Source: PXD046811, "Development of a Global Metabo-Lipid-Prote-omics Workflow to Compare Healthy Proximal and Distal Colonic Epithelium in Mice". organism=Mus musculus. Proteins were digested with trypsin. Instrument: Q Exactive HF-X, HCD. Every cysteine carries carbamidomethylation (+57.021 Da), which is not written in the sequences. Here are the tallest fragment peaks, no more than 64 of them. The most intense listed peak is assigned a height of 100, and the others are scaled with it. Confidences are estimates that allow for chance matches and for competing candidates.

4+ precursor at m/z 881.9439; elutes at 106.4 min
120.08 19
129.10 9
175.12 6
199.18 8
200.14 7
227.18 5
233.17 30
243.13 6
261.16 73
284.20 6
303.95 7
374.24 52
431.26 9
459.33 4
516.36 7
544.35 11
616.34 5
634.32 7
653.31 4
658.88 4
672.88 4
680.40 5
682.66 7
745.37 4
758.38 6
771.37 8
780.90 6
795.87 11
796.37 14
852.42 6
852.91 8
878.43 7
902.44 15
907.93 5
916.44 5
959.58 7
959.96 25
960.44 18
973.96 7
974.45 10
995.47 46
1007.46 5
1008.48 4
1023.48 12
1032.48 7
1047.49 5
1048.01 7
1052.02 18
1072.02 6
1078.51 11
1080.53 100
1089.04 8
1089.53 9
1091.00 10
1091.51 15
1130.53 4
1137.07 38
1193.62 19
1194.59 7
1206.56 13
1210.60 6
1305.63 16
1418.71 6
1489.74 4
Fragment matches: [(120.08, "imm. F"), (175.12, "y1"), (616.34, "b11(2+)"), (634.32, "y6"), (672.88, "b12(2+)"), (771.37, "y7"), (795.87, "y14(2+)"), (796.37, "y14(2+)+i"), (852.42, "y15(2+)"), (852.91, "y15(2+)+i"), (907.93, "y16-NH3(2+)"), (916.44, "y16(2+)"), (973.96, "y17(2+)"), (974.45, "y17(2+)+i"), (1047.49, "y18(2+)"), (1091.00, "y19(2+)"), (1130.53, "y10"), (1489.74, "b26(2+)")]
Suggested sequence: KIKVDEFVTGNLSFDQINQAFDLMHSGDSIR, probability 0.90
Modifications: none
Calculated mass: 3523.7406 Da
Explained intensity: 17%
Bonds covered: 12 of 30
Precursor neutral mass: 3523.746 Da
Stretches of unproven order: K1-N11, N18-F21, D22-M24, G27-I30